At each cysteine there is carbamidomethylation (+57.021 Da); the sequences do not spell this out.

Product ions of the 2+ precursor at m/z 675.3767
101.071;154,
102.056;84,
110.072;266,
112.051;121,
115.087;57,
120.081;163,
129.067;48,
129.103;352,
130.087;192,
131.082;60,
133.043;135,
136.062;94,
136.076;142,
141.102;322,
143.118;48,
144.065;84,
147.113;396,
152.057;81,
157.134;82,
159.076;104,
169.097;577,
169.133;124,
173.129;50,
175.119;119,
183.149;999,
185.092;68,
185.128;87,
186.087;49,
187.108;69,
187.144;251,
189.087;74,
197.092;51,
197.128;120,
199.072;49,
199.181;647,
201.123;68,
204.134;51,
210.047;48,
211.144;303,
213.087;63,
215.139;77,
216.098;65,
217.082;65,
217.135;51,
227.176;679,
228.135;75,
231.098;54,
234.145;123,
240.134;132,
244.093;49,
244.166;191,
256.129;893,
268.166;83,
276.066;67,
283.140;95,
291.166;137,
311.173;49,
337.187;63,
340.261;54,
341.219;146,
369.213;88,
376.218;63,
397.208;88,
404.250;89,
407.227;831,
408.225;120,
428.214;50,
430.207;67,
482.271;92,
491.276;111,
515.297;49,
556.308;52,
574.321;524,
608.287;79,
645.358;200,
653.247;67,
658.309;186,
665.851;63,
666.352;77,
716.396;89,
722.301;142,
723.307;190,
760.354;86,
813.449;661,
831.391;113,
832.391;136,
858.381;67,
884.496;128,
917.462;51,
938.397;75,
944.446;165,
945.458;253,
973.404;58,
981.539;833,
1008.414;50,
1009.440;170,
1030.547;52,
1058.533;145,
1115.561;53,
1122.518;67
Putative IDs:
- SAPIPAPAAPTTQK [99%]
Formula: C60H100N16O19 | Intensity explained: 38% | Bond coverage: 9 of 13 | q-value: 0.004 | Taxon: Caenorhabditis elegans | Residues the ladder does not order: S1-A2, P5-A6, P10-T11, T12-Q13
Assigned peaks: 101.071: Q immonium, 129.103: y1-H2O, 130.087: y1-NH3, 131.082: a2, 147.113: y1, 159.076: b2, 228.135: a3, 240.134: int(APA), 256.129: b3, 311.173: int(APAA), 337.187: int(PAPA), 341.219: a4, 369.213: b4, 376.218: y3, 407.227: y8(2+), 408.225: int(PAPAA), 428.214: int(PTTQ), 482.271: y10-H2O(2+), 491.276: y10(2+), 556.308: y5-H2O, 574.321: y5, 645.358: y6, 716.396: y7, 813.449: y8, 981.539: y10

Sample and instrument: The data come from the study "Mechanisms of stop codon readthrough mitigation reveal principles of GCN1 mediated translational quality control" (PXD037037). Species listed for the study: Caenorhabditis elegans and Homo sapiens. Proteins were digested with trypsin. Acquisition details: instrument Q Exactive HF, fragmentation HCD.